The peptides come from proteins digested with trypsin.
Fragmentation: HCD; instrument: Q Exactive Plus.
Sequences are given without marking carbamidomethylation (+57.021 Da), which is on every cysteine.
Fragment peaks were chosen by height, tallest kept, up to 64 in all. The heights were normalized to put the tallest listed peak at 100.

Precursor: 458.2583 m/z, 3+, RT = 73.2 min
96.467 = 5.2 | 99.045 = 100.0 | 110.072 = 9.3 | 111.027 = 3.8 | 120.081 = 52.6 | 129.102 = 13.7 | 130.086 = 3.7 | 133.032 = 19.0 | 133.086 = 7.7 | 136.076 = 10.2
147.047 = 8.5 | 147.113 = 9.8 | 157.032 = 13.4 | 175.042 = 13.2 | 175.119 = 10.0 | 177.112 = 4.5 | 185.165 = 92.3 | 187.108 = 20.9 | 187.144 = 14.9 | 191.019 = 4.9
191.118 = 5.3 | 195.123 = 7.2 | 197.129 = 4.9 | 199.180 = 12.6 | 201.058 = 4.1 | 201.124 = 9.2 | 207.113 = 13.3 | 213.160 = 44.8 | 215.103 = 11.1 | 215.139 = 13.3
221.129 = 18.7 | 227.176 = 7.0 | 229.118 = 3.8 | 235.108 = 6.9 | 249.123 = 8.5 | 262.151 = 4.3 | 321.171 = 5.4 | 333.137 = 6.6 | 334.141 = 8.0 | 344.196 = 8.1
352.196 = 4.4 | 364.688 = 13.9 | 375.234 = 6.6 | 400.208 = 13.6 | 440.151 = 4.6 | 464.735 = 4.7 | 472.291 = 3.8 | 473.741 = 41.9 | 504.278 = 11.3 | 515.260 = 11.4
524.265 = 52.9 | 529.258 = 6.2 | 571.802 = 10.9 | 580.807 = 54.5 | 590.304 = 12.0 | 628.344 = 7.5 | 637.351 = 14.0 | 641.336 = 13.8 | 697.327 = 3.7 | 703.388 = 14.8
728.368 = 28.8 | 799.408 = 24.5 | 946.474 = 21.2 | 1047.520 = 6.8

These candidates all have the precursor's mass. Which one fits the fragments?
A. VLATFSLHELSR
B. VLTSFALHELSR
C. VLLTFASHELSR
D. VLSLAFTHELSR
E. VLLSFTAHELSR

Candidate C.

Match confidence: high
Fragment assignments:
| m/z | ion |
|---|---|
| 185.165 | a2 |
| 580.807 | y10^2 |
| 524.265 | y9^2 |
| 120.081 | imm F |
| 213.160 | b2 |
| 473.741 | y8^2 |
| 728.368 | y6 |
| 799.408 | y7 |
| 946.474 | y8 |
| 221.129 | int(TF-CO) |
| 187.144 | int(LT-CO) |
| 637.351 | y11^2 |
| 364.688 | y6^2 |
| 641.336 | y5 |
| 400.208 | y7^2 |
| 215.139 | int(LT) |
| 199.180 | int(LL-CO) |
| 515.260 | y9-H2O^2 |
| 504.278 | y4 |
| 571.802 | y10-H2O^2 |
| 175.119 | y1 |
| 110.072 | imm H |
| 201.124 | int(LS) |
| 249.123 | int(TF) |
| 628.344 | y11-H2O^2 |
| 227.176 | int(LL) |
| 1047.520 | y9 |
| 375.234 | y3 |
| 321.171 | y5^2 |
| 197.129 | int(LT-H2O) |
| 464.735 | y8-H2O^2 |
| 262.151 | y2 |